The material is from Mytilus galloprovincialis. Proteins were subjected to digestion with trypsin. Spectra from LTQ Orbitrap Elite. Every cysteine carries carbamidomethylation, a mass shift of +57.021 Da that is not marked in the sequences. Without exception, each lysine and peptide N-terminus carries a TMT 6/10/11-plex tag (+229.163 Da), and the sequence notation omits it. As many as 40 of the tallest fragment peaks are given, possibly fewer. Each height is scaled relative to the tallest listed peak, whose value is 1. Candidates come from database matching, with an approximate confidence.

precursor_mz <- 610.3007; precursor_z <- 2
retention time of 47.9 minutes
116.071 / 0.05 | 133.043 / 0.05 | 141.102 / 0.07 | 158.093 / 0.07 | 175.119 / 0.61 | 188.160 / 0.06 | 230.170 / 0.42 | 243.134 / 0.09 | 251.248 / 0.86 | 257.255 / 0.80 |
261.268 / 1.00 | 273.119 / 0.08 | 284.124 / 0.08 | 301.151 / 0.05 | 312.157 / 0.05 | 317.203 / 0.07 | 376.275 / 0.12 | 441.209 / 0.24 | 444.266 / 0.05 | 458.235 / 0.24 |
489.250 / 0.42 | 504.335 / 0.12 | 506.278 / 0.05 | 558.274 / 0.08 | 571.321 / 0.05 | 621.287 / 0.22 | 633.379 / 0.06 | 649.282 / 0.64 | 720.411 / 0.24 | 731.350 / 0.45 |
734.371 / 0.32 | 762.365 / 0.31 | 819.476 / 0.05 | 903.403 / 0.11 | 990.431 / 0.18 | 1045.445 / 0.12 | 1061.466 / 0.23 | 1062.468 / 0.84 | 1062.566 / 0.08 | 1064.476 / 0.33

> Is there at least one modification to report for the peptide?
No, nothing to report.

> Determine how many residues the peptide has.
It contains 9 residues.

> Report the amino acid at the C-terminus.
That is arginine (R).

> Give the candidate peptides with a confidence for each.
SGDCIPADR (99%)

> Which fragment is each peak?
133.043 [C(cam) immonium]; 158.093 [y1-NH3]; 175.119 [y1]; 230.170 [whole tag]; 273.119 [y2-NH3]; 284.124 [internal PAD]; 317.203 [b1]; 441.209 [y4-NH3]; 458.235 [y4]; 489.250 [b3]; 571.321 [y5]; 621.287 [a4]; 649.282 [b4]; 731.350 [y6]; 734.371 [a5]; 762.365 [b5]; 903.403 [y8]

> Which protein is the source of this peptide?
Heparan sulfate proteoglycan 2 (Perlecan) (MGAL_10B082162, A0A8B6H9R0), residues 810 to 818.

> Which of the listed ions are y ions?
y1, y4, y5, y6 and y8.

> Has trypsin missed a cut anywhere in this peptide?
There are none.